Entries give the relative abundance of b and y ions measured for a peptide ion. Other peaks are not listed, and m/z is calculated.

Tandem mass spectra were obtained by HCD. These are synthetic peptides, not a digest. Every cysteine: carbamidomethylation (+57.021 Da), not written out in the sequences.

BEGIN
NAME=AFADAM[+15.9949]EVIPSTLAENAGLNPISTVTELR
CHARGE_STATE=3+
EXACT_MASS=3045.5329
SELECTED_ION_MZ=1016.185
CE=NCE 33
(175.119, 354) = y1+
(219.113, 110) = b2+
(288.203, 266) = y2+
(290.150, 52) = b3+
(405.177, 76) = b4+
(417.246, 42) = y3+
(476.214, 99) = b5+
(508.293, 43) = y9++
(518.293, 115) = y4+
(617.362, 59) = y5+
(718.409, 103) = y6+
(805.441, 299) = y7+
(807.428, 35) = y15++
(918.525, 86) = y8+
(964.444, 24) = b9+
(1015.578, 1000) = y9+
(1061.497, 27) = b10+
(1129.621, 490) = y10+
(1242.705, 84) = y11+
(1299.727, 295) = y12+
(1370.764, 172) = y13+
(1484.807, 113) = y14+
(1684.886, 73) = y16+
END

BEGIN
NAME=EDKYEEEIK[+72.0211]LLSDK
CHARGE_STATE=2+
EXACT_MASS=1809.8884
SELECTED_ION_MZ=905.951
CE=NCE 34
(147.113, 345) = y1+
(245.077, 42) = b2+
(262.140, 365) = y2+
(349.172, 1000) = y3+
(373.172, 164) = b3+
(462.256, 734) = y4+
(536.235, 423) = b4+
(575.340, 690) = y5+
(618.785, 19) = b9++
(665.278, 188) = b5+
(775.456, 608) = y6+
(783.917, 242) = y12++
(794.320, 113) = b6+
(841.430, 31) = y13++
(888.540, 328) = y7+
(923.363, 79) = b7+
(1017.583, 390) = y8+
(1036.447, 168) = b8+
(1146.625, 547) = y9+
(1236.563, 149) = b9+
(1275.668, 877) = y10+
(1349.647, 95) = b10+
(1438.731, 742) = y11+
(1462.731, 25) = b11+
(1566.826, 33) = y12+
END

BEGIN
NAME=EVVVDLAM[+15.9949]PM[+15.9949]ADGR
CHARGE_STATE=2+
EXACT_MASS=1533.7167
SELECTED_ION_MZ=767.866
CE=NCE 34
(175.119, 1000) = y1+
(229.118, 499) = b2+
(232.140, 145) = y2+
(328.187, 213) = b3+
(662.293, 329) = y6+
(809.328, 141) = y7+
(880.365, 120) = y8+
(993.449, 153) = y9+
(1108.476, 109) = y10+
(1360.612, 164) = b13+
END

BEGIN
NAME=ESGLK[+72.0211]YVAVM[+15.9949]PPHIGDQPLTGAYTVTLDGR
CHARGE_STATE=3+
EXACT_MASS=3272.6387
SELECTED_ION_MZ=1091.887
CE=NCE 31
(175.119, 261) = y1+
(232.140, 364) = y2+
(274.103, 195) = b3+
(347.167, 140) = y3+
(387.187, 124) = b4+
(460.251, 105) = y4+
(561.299, 142) = y5+
(587.304, 208) = b5+
(660.367, 51) = y6+
(750.367, 109) = b6+
(761.415, 90) = y7+
(832.418, 59) = y16++
(849.435, 123) = b7+
(924.479, 111) = y8+
(957.489, 206) = y18++
(1006.016, 255) = y19++
(1019.541, 82) = b9+
(1052.537, 47) = y10+
(1054.542, 1000) = y20++
(1111.562, 24) = b20++
(1128.060, 201) = y21++
(1153.585, 147) = y11+
(1166.576, 144) = b10+
(1177.594, 475) = y22++
(1213.113, 706) = y23++
(1262.647, 382) = y24++
(1263.629, 370) = b11+
(1307.646, 36) = b24++
(1344.178, 772) = y25++
(1363.722, 103) = y13+
(1444.237, 66) = y26++
(1491.780, 11) = y14+
(1500.779, 42) = y27++
(1663.829, 80) = y16+
(1776.913, 10) = y17+
END

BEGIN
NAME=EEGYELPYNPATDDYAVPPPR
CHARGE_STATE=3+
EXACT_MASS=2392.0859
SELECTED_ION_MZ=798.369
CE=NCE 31
(175.119, 45) = y1+
(233.642, 54) = y4++
(259.092, 12) = b2+
(283.176, 4) = y5++
(316.114, 1) = b3+
(369.224, 43) = y3+
(466.277, 206) = y4+
(515.254, 19) = y9++
(565.346, 34) = y5+
(601.296, 3) = y11++
(608.220, 8) = b5+
(636.383, 50) = y6+
(721.304, 33) = b6+
(788.376, 5) = y14++
(799.446, 1000) = y7+
(893.444, 1) = y16++
(914.473, 1) = y8+
(1039.497, 4) = y18++
(1095.463, 12) = b9+
(1130.548, 21) = y10+
(1298.638, 2) = y12+
(1364.600, 1) = b12+
(1594.654, 1) = b14+
END

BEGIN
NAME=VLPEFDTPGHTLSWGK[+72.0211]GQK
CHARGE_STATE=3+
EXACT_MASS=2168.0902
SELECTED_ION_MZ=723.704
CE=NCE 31
(147.113, 607) = y1+
(213.160, 437) = b2+
(310.213, 1000) = b3+
(332.193, 292) = y3+
(439.255, 153) = b4+
(488.267, 47) = y8++
(532.309, 100) = y4+
(547.269, 50) = b10++
(586.324, 8) = b5+
(589.330, 387) = y5+
(607.320, 243) = y10++
(635.831, 13) = y11++
(654.335, 9) = b12++
(684.357, 385) = y12++
(734.881, 187) = y13++
(775.410, 261) = y6+
(802.398, 46) = b7+
(862.442, 418) = y7+
(865.928, 688) = y15++
(899.451, 55) = b8+
(930.450, 207) = y16++
(975.526, 131) = y8+
(978.976, 346) = y17++
(1035.518, 41) = y18++
(1076.573, 357) = y9+
(1093.531, 26) = b10+
(1213.632, 48) = y10+
(1270.654, 18) = y11+
(1367.707, 244) = y12+
END

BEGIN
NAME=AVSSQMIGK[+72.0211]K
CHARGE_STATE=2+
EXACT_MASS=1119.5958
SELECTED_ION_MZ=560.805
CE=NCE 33
(147.113, 156) = y1+
(171.113, 459) = b2+
(258.145, 172) = b3+
(347.229, 173) = y2+
(404.250, 505) = y3+
(473.235, 19) = b5+
(475.752, 15) = y8++
(517.334, 342) = y4+
(604.276, 43) = b6+
(648.375, 340) = y5+
(717.360, 21) = b7+
(776.433, 130) = y6+
(863.466, 220) = y7+
(950.498, 1000) = y8+
(1049.566, 21) = y9+
END

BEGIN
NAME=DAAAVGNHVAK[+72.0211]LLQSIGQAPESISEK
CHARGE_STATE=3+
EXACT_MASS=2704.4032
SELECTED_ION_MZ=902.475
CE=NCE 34
(147.113, 122) = y1+
(187.071, 170) = b2+
(258.108, 311) = b3+
(276.155, 41) = y2+
(329.146, 357) = b4+
(363.187, 342) = y3+
(395.203, 34) = y7++
(428.214, 139) = b5+
(476.271, 74) = y4+
(485.235, 24) = b6+
(553.783, 532) = b11++
(563.304, 234) = y5+
(610.325, 196) = b12++
(666.867, 41) = b13++
(692.346, 87) = y6+
(736.337, 125) = b8+
(774.412, 63) = b15++
(789.399, 991) = y7+
(835.406, 202) = b9+
(860.436, 450) = y8+
(906.443, 360) = b10+
(959.013, 26) = b19++
(988.495, 108) = y9+
(1045.516, 1000) = y10+
(1106.559, 798) = b11+
(1115.577, 29) = b22++
(1158.600, 197) = y11+
(1219.643, 660) = b12+
(1245.632, 267) = y12+
(1332.727, 322) = b13+
(1373.691, 82) = y13+
(1460.786, 50) = b14+
(1486.775, 22) = y14+
(1547.818, 29) = b15+
END

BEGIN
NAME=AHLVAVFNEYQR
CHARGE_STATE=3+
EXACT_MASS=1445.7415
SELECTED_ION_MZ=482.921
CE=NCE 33
(175.119, 706) = y1+
(209.103, 417) = b2+
(303.178, 307) = y2+
(322.187, 643) = b3+
(421.256, 466) = b4+
(466.241, 530) = y3+
(492.293, 1000) = b5+
(591.361, 608) = b6+
(595.283, 429) = y4+
(709.326, 708) = y5+
(738.430, 47) = b7+
(856.395, 191) = y6+
END

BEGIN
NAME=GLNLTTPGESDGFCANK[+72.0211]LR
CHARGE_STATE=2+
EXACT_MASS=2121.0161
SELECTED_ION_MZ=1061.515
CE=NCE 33
(171.113, 250) = b2+
(175.119, 362) = y1+
(285.156, 1000) = b3+
(288.203, 114) = y2+
(398.240, 186) = b4+
(488.319, 85) = y3+
(499.287, 94) = b5+
(600.335, 93) = b6+
(602.362, 63) = y4+
(673.399, 148) = y5+
(1037.520, 60) = y8+
(1425.643, 153) = y12+
END

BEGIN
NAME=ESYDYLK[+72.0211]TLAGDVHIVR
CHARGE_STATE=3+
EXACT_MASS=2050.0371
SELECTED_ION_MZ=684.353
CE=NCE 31
(175.119, 305) = y1+
(217.082, 188) = b2+
(262.669, 92) = y4++
(274.187, 311) = y2+
(312.203, 172) = y5++
(369.716, 44) = y6++
(380.145, 10) = b3+
(387.271, 303) = y3+
(398.227, 328) = y7++
(433.746, 313) = y8++
(490.288, 130) = y9++
(495.172, 71) = b4+
(524.330, 430) = y4+
(540.812, 264) = y10++
(593.287, 13) = b9++
(623.399, 421) = y5+
(640.870, 492) = y11++
(657.317, 32) = b11++
(658.235, 29) = b5+
(697.412, 84) = y12++
(738.426, 139) = y6+
(771.320, 23) = b6+
(778.943, 49) = y13++
(795.447, 1000) = y7+
(836.457, 30) = y14++
(866.484, 953) = y8+
(917.989, 20) = y15++
(971.436, 19) = b7+
(979.568, 414) = y9+
(1072.483, 3) = b8+
(1080.616, 743) = y10+
(1185.567, 22) = b9+
(1280.732, 107) = y11+
(1393.816, 18) = y12+
END